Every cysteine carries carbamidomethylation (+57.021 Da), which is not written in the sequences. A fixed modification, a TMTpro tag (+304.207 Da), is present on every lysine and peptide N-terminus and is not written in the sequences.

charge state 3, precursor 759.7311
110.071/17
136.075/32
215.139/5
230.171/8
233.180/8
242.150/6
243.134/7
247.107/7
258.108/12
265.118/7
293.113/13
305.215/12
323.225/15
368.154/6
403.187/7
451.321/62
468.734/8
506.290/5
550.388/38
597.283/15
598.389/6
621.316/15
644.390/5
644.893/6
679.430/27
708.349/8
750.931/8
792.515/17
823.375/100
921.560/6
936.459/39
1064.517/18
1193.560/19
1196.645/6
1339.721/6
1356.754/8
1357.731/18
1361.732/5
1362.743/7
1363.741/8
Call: SNDSDLQEYELEVK, 99%
PTMs: only the fixed ones
Formula: C86[13C]14H159N19[15N]4O36
Calculated monoisotopic mass: 2276.1669 Da
Protein: Fibronectin type III domain-containing protein 3B (FNDC3B, Q53EP0)
Organism: Homo sapiens
Precursor neutral mass: 2276.171 Da
Residues whose order the peaks leave open: S1-N2
Peak labels: 451.321 [y1]; 550.388 [y2]; 679.430 [y3]; 792.515 [y4]; 921.560 [y5]; 506.290 [b2]; 621.316 [b3]; 708.349 [b4]; 823.375 [b5]; 936.459 [b6]; 1064.517 [b7]; 1193.560 [b8]; 1196.645 [y7-NH3]; 215.139 [EL-CO internal]; 242.150 [LQ internal]; 243.134 [EL internal]; 258.108 [QE internal]; 265.118 [EY-CO internal]; 293.113 [EY internal]; 136.075 [Y immonium]; 305.215 [tag ion]

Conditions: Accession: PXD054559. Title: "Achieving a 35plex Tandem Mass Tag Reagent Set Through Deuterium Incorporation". Sample source (organism): Homo sapiens. The sample: material: cells. Cleavage enzyme: trypsin. Ions fragmented via HCD.